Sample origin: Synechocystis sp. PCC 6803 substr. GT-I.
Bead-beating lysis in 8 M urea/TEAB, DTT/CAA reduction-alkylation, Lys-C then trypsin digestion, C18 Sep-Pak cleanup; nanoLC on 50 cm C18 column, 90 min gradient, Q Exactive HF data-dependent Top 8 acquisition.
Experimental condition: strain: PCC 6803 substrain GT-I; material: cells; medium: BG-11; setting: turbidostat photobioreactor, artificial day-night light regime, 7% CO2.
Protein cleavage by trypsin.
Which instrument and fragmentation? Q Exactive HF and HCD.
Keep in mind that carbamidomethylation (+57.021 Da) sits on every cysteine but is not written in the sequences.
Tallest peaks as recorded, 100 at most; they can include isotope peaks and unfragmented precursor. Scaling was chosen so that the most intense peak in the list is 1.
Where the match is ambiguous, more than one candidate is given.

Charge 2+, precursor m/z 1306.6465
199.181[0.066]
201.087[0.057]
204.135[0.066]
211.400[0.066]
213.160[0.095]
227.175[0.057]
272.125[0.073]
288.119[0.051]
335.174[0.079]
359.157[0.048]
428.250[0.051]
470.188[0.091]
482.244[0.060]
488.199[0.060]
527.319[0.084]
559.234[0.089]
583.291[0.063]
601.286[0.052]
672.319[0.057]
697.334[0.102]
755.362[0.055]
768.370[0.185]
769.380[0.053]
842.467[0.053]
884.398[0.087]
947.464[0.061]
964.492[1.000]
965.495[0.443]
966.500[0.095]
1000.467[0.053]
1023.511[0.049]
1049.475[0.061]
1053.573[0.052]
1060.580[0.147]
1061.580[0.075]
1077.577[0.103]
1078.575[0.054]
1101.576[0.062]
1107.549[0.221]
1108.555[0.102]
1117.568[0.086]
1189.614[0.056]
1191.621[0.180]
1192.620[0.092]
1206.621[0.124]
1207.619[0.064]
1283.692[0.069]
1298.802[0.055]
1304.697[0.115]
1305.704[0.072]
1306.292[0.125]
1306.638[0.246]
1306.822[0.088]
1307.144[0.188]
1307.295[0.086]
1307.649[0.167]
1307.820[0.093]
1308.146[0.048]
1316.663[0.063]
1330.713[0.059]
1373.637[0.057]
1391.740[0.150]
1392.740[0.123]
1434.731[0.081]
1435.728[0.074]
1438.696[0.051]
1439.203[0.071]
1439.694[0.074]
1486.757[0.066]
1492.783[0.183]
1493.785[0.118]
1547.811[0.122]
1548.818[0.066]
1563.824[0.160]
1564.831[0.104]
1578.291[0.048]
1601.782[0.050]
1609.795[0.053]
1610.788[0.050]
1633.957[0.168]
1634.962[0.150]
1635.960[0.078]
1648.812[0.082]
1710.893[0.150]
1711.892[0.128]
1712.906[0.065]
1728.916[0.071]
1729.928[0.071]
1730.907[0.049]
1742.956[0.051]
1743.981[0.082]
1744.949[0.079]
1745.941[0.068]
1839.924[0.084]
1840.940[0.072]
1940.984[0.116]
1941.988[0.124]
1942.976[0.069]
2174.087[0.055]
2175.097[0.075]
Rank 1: AEASEALTEFATSLNIPVANTFMGK (secure, 99%)
Modified residues: none | Error: -2.1 ppm | Share of listed intensity explained: 54% | Source protein: Acetolactate synthase (ilvB, P73918) | Protein positions: 213-237 | Species: Synechocystis sp. | Order not fixed by the main ion series: A1-E2, P17-V18, G24-K25
Peaks accounted for: 201.087 = b2, 204.135 = y2, 272.125 = b3, 288.119 = internal EAS, 335.174 = y3, 359.157 = b4, 428.250 = internal SLNI, 470.188 = b5-H2O, 482.244 = y4, 488.199 = b5, 559.234 = b6, 583.291 = y5, 672.319 = b7, 697.334 = y6, 755.362 = b8-H2O, 768.370 = y7, 769.380 = y7 iso1, 884.398 = b9-H2O, 947.464 = y9-NH3, 964.492 = y9, 965.495 = y9 iso1, 966.500 = y9 iso2, 1049.475 = b10, 1077.577 = y10, 1078.575 = y10 iso1, 1191.621 = y11, 1192.620 = y11 iso1, 1206.621 = y23++, 1304.697 = y12, 1305.704 = y12 iso1, 1391.740 = y13, 1392.740 = y13 iso1, 1492.783 = y14, 1493.785 = y14 iso1, 1563.824 = y15, 1564.831 = y15 iso1, 1648.812 = b16, 1710.893 = y16, 1711.892 = y16 iso1, 1712.906 = y16 iso2, 1839.924 = y17, 1840.940 = y17 iso1, 1940.984 = y18, 1941.988 = y18 iso1, 1942.976 = y18 iso2